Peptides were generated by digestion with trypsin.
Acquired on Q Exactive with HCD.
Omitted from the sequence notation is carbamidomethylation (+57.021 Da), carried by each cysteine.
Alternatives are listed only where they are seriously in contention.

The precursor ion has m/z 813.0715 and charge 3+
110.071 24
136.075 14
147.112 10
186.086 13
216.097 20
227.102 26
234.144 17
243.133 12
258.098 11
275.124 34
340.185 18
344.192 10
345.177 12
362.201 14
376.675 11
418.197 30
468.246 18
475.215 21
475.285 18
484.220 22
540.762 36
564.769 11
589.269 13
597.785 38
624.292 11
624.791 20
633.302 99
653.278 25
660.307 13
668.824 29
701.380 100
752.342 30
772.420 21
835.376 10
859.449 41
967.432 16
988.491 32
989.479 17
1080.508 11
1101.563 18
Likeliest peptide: HHNTYVTNLNAALESAPELQSK 0.99
Molecular formula: C105H165N31O36
Calculated mass: 2436.2034 Da
Error: -4.4 ppm
Explained intensity: 96%
Observed mass: 2436.193 Da
Order not shown by the fragments: N3-Y5, T7-N8, P17-E18
Ions assigned:
ion	m/z
y(6)+	701.380
b(11)++	633.302
y(8)+	859.449
b(10)++	597.785
b(9)++	540.762
b(2)+	275.124
y(9)+	988.491
b(6)+	752.342
b(7)-H2O++	418.197
b(12)++	668.824
int PE	227.102
b(5)+	653.278
imm. H	110.071
b(8)++	484.220
y(7)+	772.420
b(8)-H2O++	475.215
int NT	216.097
b(11)-NH3++	624.791
int PELQ	468.246
int PEL	340.185
y(4)+	475.285
y(10)+	1101.563
y(2)+	234.144
b(8)+	967.432
imm. Y	136.075
y(3)+	362.201
int NA	186.086
b(12)-NH3++	660.307
b(10)-NH3++	589.269
int LE	243.133
y(3)-NH3+	345.177
b(9)+	1080.508
b(11)-H2O++	624.292
b(6)++	376.675
y(1)+	147.112
y(3)-H2O+	344.192
b(7)-H2O+	835.376